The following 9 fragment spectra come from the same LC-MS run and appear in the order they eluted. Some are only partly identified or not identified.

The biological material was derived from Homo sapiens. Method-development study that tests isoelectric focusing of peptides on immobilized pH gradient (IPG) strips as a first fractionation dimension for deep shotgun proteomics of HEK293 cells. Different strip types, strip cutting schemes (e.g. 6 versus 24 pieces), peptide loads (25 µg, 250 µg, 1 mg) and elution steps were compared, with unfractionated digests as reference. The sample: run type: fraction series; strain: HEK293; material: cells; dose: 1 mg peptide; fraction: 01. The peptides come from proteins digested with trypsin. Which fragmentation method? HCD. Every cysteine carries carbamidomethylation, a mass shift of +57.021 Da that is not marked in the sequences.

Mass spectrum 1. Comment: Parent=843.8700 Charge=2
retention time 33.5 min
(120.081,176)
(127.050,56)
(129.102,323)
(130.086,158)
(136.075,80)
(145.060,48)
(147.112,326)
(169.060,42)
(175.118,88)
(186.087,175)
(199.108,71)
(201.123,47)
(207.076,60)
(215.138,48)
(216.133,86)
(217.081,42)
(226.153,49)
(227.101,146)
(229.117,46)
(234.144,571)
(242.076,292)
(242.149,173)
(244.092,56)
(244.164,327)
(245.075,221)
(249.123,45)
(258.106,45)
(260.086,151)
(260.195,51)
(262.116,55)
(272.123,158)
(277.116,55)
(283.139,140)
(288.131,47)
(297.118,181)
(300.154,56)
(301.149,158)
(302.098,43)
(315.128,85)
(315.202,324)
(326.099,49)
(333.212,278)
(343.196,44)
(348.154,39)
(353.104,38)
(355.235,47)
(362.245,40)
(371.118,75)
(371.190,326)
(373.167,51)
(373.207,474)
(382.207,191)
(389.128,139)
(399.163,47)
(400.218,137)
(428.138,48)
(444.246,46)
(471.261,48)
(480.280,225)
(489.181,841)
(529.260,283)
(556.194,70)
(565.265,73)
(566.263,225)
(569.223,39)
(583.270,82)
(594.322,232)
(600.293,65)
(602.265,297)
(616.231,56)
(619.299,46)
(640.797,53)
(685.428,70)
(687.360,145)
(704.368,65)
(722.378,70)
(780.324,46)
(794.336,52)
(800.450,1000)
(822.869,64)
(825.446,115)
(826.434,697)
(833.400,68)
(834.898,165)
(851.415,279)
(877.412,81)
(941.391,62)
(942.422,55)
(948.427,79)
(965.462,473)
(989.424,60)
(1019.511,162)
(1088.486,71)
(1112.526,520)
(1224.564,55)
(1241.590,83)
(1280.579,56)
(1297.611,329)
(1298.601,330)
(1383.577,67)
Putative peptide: GSDEGQFNEQNFVSK at M+1
Estimated probability: 0.90
Alternative assignments: none found
Peak identities:
120.081 → F immonium
127.050 → b2-H2O
129.102 → y1-H2O
130.086 → y1-NH3
145.060 → b2
147.112 → y1
216.133 → y2-H2O
234.144 → y2
242.076 → b3-H2O
260.086 → b3
297.118 → internal-EGQ-H2O
302.098 → internal-DEG
315.128 → internal-EGQ
315.202 → y3-H2O
333.212 → y3
371.118 → b4-H2O
389.128 → b4
428.138 → b5-H2O
480.280 → y4
556.194 → b6-H2O
594.322 → y5
640.797 → y11-NH3²⁺
704.368 → y6-H2O
722.378 → y6
851.415 → y7
965.462 → y8
1112.526 → y9
1280.579 → y11-NH3
1297.611 → y11

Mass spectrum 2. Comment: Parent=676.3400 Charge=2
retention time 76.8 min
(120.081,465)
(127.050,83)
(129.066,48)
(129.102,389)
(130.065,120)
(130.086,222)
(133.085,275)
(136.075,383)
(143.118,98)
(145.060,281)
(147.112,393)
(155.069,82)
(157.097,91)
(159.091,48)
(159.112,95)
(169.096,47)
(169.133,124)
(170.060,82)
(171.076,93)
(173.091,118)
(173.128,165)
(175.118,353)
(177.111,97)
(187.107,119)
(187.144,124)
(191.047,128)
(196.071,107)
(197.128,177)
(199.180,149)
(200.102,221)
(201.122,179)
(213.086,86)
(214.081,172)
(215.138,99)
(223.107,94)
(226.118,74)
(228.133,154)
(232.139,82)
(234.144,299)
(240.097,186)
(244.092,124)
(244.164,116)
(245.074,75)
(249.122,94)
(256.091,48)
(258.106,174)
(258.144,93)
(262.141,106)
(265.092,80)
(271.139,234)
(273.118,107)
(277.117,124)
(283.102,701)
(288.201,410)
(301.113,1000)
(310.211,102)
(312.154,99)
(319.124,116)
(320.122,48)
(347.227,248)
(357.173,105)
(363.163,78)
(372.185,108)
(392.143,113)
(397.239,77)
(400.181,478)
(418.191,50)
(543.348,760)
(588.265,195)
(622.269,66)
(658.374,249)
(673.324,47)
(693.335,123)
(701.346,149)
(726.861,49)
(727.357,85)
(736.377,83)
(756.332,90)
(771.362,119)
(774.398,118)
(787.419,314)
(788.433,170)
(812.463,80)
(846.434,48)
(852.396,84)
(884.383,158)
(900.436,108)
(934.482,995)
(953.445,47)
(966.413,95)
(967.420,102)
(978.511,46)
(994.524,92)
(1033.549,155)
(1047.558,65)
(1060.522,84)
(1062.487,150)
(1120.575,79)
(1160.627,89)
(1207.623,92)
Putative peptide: (carb)-TSSVFEDPVISK
Estimated probability: 0.99
Alternative assignments: none found
Peak identities:
120.081 → F immonium
129.102 → y1-H2O
130.086 → y1-NH3
145.060 → b1
147.112 → y1
214.081 → b2-H2O
234.144 → y2
301.113 → b3-H2O
310.211 → internal-PVI
312.154 → internal-DPV
319.124 → b3
347.227 → y3
392.143 → internal-FED
397.239 → internal-PVIS
400.181 → b4-H2O
418.191 → b4
543.348 → y5
658.374 → y6
787.419 → y7
934.482 → y8
1033.549 → y9
1120.575 → y10
1207.623 → y11

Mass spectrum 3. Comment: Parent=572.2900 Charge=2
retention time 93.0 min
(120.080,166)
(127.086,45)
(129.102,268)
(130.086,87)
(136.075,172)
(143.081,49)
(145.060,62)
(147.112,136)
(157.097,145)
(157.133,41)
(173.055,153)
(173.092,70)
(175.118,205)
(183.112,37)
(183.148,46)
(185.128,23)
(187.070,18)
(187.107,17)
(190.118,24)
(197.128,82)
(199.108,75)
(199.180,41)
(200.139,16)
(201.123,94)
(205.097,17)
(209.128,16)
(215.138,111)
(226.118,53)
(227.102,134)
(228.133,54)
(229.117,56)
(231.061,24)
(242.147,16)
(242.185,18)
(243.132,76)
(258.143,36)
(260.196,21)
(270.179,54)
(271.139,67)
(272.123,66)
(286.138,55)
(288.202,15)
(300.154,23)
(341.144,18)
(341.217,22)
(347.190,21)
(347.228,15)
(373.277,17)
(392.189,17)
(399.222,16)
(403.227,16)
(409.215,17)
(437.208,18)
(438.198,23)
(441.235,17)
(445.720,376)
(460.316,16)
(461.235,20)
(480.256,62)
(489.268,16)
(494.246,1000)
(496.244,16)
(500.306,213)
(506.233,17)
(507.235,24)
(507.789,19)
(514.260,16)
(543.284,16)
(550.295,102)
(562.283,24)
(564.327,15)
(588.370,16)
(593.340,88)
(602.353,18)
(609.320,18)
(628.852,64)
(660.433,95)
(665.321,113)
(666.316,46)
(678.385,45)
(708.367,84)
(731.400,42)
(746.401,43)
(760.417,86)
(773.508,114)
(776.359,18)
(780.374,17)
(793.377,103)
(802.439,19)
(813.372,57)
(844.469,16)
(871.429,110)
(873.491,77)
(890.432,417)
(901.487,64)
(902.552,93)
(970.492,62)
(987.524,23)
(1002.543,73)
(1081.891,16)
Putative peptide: (carb)-LPPQDFLDR
Estimated probability: 0.99
Alternative assignments: none found
Peak identities:
120.080 → F immonium
129.102 → a1
157.097 → b1
175.118 → y1
201.123 → internal-LD-CO
226.118 → internal-PQ
229.117 → internal-LD
341.144 → internal-PQD
403.227 → y3
437.208 → y7-NH3²⁺
438.198 → internal-PPQD
445.720 → y7²⁺
494.246 → y8²⁺
550.295 → y4
665.321 → y5
776.359 → y6-NH3
793.377 → y6
890.432 → y7

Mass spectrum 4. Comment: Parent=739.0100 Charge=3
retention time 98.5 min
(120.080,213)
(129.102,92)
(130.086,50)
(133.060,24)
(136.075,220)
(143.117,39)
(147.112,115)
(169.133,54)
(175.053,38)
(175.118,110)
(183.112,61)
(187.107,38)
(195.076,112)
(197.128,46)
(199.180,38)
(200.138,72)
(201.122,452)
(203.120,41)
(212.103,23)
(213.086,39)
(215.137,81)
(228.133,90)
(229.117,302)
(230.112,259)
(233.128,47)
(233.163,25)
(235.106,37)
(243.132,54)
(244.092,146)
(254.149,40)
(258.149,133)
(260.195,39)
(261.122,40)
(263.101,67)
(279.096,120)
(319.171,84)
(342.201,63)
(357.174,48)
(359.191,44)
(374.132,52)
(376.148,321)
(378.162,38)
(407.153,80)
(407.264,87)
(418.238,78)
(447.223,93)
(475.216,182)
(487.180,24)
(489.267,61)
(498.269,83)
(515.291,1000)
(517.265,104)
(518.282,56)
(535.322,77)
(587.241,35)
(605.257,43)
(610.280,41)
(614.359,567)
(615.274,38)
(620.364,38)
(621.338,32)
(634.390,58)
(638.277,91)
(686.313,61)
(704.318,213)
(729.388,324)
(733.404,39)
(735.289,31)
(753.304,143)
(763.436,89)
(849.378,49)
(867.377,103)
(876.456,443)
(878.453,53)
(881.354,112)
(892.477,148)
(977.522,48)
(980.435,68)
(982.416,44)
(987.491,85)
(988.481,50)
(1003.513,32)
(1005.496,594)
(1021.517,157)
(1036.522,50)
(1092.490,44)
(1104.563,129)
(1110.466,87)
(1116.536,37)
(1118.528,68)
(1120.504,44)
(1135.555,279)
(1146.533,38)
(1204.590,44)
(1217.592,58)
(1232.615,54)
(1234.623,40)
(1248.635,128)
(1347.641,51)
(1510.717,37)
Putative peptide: TQPYDVYDQVEFDVPVGSR at M+1
Estimated probability: 0.90
Alternative assignments: none found
Peak identities:
120.080 → F immonium
136.075 → Y immonium
169.133 → internal-VP-CO
175.118 → y1
197.128 → internal-VP
200.138 → internal-QV-CO
201.122 → internal-VE-CO
212.103 → b2-H2O
213.086 → b2-NH3
228.133 → internal-QV
229.117 → internal-VE
230.112 → b2
233.128 → internal-PY-CO
235.106 → internal-FD-CO
244.092 → internal-DQ
254.149 → internal-PVG
258.149 → y5²⁺
261.122 → internal-PY
263.101 → internal-FD
279.096 → internal-YD
319.171 → y3
357.174 → internal-QVE
376.148 → internal-PYD
378.162 → internal-YDV
407.153 → internal-YDQ
418.238 → y4
475.216 → internal-PYDV
498.269 → y5-NH3
515.291 → y5
587.241 → b5-H2O
605.257 → b5
614.359 → y6
638.277 → internal-PYDVY
686.313 → b6-H2O
704.318 → b6
729.388 → y7
753.304 → internal-PYDVYD
849.378 → b7-H2O
867.377 → b7
876.456 → y8
982.416 → b8
987.491 → y9-H2O
988.481 → y9-NH3
1005.496 → y9
1104.563 → y10
1110.466 → b9
1232.615 → y11
1347.641 → y12
1510.717 → y13

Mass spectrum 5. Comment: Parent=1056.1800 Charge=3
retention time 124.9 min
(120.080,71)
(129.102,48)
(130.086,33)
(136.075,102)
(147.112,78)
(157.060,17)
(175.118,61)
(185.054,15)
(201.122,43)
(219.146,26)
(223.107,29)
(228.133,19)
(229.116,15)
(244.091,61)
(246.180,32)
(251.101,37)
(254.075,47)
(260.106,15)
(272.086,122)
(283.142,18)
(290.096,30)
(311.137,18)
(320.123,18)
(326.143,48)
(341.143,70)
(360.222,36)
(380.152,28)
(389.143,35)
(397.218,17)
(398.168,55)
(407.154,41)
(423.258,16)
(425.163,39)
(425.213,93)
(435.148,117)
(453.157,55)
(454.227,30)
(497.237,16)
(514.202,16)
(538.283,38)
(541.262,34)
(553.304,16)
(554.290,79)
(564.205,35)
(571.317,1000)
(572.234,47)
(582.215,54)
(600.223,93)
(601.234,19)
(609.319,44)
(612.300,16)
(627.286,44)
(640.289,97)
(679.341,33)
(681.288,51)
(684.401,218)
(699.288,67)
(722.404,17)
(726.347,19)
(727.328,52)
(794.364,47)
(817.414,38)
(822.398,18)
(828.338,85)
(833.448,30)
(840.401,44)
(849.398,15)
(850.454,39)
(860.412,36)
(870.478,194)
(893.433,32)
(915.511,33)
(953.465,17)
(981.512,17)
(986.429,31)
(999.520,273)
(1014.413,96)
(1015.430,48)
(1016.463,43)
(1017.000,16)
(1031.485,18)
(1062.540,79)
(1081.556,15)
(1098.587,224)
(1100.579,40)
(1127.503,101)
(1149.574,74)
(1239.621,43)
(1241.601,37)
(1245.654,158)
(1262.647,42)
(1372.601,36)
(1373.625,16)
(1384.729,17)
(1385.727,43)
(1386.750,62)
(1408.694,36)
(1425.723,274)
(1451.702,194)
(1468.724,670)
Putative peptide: (ac)-EVDEQMLNVQNKNSSYFVEWIPNNVK
Estimated probability: 0.90
Alternative assignments: none found
Peak identities:
120.080 → F immonium
129.102 → y1-H2O
130.086 → y1-NH3
136.075 → Y immonium
147.112 → y1
246.180 → y2
326.143 → internal-PNN
360.222 → y3
397.218 → internal-WIP
398.168 → internal-SYF
425.213 → internal-PNNV
497.237 → internal-SYFV
554.290 → y5-NH3
571.317 → y5
684.401 → y6
727.328 → b12-NH3²⁺
840.401 → y14-NH3²⁺
870.478 → y7
981.512 → y8-H2O
999.520 → y8
1081.556 → y9-NH3
1098.587 → y9
1245.654 → y10

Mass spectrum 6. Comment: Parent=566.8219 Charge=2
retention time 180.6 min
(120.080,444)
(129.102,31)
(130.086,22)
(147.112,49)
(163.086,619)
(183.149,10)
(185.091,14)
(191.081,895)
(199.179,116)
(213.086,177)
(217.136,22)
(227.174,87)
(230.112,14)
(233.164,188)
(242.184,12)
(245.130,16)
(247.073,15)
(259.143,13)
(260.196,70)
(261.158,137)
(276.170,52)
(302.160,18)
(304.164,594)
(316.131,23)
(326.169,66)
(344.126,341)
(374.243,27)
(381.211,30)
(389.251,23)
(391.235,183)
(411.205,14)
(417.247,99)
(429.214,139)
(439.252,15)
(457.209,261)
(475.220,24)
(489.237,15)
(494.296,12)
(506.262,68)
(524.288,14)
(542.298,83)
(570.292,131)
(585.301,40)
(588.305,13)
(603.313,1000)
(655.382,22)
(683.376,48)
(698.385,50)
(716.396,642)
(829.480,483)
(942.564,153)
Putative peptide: (carb)-FLILPDMLK
Estimated probability: 0.99
Alternative assignments: none found
Peak identities:
120.080 → F immonium
129.102 → y1-H2O
130.086 → y1-NH3
147.112 → y1
163.086 → a1
185.091 → internal-PD-CO
191.081 → b1
199.179 → internal-LI-CO
213.086 → internal-PD
217.136 → internal-ML-CO
227.174 → internal-LI
242.184 → y2-H2O
245.130 → internal-ML
247.073 → internal-DM
260.196 → y2
276.170 → a2
302.160 → y5²⁺
304.164 → b2
326.169 → internal-LPD
344.126 → internal-PDM
389.251 → a3
391.235 → y3
417.247 → b3
439.252 → internal-ILPD
457.209 → internal-LPDM
489.237 → y4-NH3
506.262 → y4
585.301 → y5-H2O
603.313 → y5
698.385 → y6-H2O
716.396 → y6
829.480 → y7
942.564 → y8

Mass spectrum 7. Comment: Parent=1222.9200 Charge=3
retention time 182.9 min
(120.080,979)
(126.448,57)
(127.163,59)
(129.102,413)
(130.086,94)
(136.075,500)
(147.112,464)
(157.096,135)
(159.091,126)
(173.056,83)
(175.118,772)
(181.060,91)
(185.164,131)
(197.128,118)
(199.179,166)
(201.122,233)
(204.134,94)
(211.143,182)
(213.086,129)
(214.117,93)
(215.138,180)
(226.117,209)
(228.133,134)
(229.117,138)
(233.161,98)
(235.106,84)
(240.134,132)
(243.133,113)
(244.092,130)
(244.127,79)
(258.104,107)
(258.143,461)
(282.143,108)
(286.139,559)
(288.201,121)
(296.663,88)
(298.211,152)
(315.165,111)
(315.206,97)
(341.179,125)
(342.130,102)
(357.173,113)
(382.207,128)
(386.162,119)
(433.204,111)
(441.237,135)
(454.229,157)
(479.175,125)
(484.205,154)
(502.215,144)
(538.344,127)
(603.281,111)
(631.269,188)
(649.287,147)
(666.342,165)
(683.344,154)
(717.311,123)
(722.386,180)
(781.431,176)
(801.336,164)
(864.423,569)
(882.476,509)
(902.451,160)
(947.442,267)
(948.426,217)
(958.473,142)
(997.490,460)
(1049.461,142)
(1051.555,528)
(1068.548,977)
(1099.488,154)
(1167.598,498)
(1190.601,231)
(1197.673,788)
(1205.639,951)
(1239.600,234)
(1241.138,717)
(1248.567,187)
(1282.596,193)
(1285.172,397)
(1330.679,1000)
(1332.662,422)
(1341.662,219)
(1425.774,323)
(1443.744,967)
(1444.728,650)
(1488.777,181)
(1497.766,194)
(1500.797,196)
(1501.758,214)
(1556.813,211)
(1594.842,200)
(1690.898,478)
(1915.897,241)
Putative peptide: DGIFSESTFN(deam)SPQGVAIMNNIIYVADTENHLIR
Estimated probability: 0.55
Alternative assignments: DGIFSESTFNSPQGVAIMNNIIYVADTENHLIR at M+1 [0.35]
Peak identities, assuming the first:
120.080 → F immonium
129.102 → internal-GV-CO
136.075 → Y immonium
157.096 → internal-GV
173.056 → b2
175.118 → y1
226.117 → internal-PQ
228.133 → internal-NI
235.106 → internal-FS
244.092 → internal-EN
258.143 → a3
286.139 → b3
288.201 → y2
382.207 → y6-H2O²⁺
433.204 → b4
538.344 → y4
631.269 → b6-H2O
649.287 → b6
722.386 → y12²⁺
781.431 → y6
882.476 → y7
958.473 → y16²⁺
997.490 → y8
1068.548 → y9
1167.598 → y10
1241.138 → y22²⁺
1330.679 → y11
1425.774 → y12-H2O
1443.744 → y12
1556.813 → y13

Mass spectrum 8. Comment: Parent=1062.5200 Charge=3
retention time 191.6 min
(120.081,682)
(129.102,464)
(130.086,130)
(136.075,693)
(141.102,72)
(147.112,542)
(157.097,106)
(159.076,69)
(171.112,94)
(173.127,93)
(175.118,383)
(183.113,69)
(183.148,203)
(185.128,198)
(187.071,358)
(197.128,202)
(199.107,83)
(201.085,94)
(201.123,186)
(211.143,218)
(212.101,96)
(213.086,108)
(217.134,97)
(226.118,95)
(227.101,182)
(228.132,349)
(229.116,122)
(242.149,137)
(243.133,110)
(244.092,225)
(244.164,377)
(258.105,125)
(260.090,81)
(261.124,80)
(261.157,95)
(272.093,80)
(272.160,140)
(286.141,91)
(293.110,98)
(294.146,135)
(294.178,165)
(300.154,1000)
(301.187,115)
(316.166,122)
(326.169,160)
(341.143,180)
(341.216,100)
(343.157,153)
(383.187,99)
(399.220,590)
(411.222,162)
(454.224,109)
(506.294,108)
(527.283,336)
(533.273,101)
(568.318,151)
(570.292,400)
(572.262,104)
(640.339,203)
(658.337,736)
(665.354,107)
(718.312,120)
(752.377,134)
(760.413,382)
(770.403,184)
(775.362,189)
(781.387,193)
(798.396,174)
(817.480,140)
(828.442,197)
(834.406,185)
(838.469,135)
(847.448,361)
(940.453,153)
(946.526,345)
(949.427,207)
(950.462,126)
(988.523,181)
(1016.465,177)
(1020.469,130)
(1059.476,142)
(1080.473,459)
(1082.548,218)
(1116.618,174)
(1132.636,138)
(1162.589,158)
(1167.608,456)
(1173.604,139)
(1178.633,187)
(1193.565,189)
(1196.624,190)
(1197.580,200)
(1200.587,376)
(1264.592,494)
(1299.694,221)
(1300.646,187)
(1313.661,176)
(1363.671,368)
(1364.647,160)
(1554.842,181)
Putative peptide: DALVQPLTSQGVDGVQDVVALMDTYYLM(ox)K
Estimated probability: 0.99
Alternative assignments: none found
Peak identities:
129.102 → y1-H2O
130.086 → y1-NH3
136.075 → Y immonium
147.112 → y1
159.076 → a2
187.071 → b2
272.160 → a3
294.146 → y2
300.154 → b3
316.166 → internal-ALM
341.216 → internal-LVQ
343.157 → internal-VQD
399.220 → b4
506.294 → y4-CH4SO
527.283 → b5
570.292 → y4
770.403 → y6-CH4SO
834.406 → y6
838.469 → b8
949.427 → y7
1080.473 → y8
1193.565 → y9
1200.587 → y10-CH4SO
1264.592 → y10
1363.671 → y11
1364.647 → b14-NH3

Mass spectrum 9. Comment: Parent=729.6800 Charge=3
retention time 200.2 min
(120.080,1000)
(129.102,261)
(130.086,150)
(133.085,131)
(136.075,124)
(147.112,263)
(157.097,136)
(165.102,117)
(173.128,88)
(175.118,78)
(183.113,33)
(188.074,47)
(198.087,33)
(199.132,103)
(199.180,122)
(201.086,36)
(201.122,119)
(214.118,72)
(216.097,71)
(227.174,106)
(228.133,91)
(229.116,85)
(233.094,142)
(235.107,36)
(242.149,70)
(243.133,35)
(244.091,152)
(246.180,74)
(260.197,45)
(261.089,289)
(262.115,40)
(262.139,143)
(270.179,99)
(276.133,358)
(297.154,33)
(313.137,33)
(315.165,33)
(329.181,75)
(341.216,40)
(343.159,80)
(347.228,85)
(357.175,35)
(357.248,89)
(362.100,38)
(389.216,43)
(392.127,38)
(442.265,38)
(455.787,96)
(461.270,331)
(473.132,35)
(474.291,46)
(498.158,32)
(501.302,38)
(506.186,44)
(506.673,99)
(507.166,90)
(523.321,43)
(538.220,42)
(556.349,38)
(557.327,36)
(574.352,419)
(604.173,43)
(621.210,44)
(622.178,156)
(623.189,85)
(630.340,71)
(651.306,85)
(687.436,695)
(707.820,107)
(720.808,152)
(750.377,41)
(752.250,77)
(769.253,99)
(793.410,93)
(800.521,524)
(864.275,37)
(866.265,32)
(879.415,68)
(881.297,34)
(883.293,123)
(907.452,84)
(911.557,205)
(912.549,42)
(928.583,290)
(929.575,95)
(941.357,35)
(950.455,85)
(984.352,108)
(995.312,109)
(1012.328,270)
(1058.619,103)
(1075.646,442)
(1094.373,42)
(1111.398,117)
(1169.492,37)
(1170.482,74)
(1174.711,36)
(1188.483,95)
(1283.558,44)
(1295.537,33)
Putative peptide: MEMDDFNEVFQILLNTVK at M+1
Estimated probability: 0.90
Alternative assignments: none found
Peak identities:
120.080 → F immonium
129.102 → y1-H2O
130.086 → y1-NH3
147.112 → y1
173.128 → internal-TV-CO
183.113 → internal-TV-H2O
198.087 → internal-NT-H2O
199.180 → internal-IL-CO
201.122 → internal-TV
216.097 → internal-NT
227.174 → internal-IL
228.133 → internal-LN
229.116 → internal-EV
233.094 → a2
242.149 → internal-QI
244.091 → internal-NE
246.180 → y2
261.089 → b2
262.115 → internal-FN
276.133 → internal-FQ
297.154 → internal-NTV-H2O
315.165 → internal-NTV
329.181 → internal-LNT
341.216 → internal-LLN
343.159 → internal-NEV
347.228 → y3
362.100 → internal-MDD
389.216 → internal-FQI
392.127 → b3
442.265 → internal-LLNT
455.787 → y8-H2O²⁺
461.270 → y4
506.186 → internal-DFNE
556.349 → y5-H2O
557.327 → y5-NH3
574.352 → y5
604.173 → b5-H2O
622.178 → b5
687.436 → y6
769.253 → b6
800.521 → y7
866.265 → b7-NH3
883.293 → b7
911.557 → y8-NH3
928.583 → y8
995.312 → b8-NH3
1012.328 → b8
1058.619 → y9-NH3
1075.646 → y9
1094.373 → b9-NH3
1111.398 → b9
1174.711 → y10